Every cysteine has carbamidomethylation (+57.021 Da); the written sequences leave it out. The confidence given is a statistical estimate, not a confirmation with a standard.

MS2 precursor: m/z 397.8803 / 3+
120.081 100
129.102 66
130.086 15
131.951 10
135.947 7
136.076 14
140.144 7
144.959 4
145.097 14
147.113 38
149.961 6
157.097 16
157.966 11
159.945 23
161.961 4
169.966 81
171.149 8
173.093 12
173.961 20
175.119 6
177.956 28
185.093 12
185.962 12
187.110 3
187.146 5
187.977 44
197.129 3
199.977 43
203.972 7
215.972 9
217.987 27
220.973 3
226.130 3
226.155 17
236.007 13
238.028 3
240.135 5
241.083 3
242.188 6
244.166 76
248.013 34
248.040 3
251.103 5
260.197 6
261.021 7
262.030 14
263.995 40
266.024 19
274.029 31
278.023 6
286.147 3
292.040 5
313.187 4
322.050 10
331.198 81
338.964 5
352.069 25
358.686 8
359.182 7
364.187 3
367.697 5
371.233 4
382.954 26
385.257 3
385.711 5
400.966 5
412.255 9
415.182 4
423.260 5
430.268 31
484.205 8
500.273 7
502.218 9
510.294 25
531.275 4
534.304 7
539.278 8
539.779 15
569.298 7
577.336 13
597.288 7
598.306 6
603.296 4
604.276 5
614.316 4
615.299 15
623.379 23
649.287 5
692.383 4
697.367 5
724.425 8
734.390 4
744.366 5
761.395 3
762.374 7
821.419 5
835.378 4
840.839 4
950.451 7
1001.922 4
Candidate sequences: {"IKEEN[Deamidated]FVSPK": "99%"}
PTMs: deamidation on N5
Elemental formula: C54H86N12O18
Calculated monoisotopic mass: 1190.6183 Da
Precursor error: +0.6 ppm
Share of listed intensity explained: 39%
Bonds covered: 9 of 9
Precursor neutral mass: 1190.619 Da
Residues the ladder does not order: none
Annotation:
ion	m/z
y1	147.113
y2	244.166
y3	331.198
y4	430.268
y5	577.336
y7	821.419
y8	950.451
y9²⁺	539.779
b2	242.188
b3	371.233
b4	500.273
b5	615.299
b6	762.374
y1-H2O	129.102
y1-NH3	130.086
y2-H2O	226.155
y3-H2O	313.187
y3-H2O²⁺	157.097
y4-H2O	412.255
b5-H2O	597.288
b6-H2O	744.366
int. KEEN[Deamidated]	502.218
immonium F	120.081

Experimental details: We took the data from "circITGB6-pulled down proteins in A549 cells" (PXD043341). This one is from Homo sapiens. Sample conditions: strain: A549; material: cell lysate pull-down eluate. Proteins were proteolysed with trypsin. How were the spectra acquired? On Q Exactive, using HCD.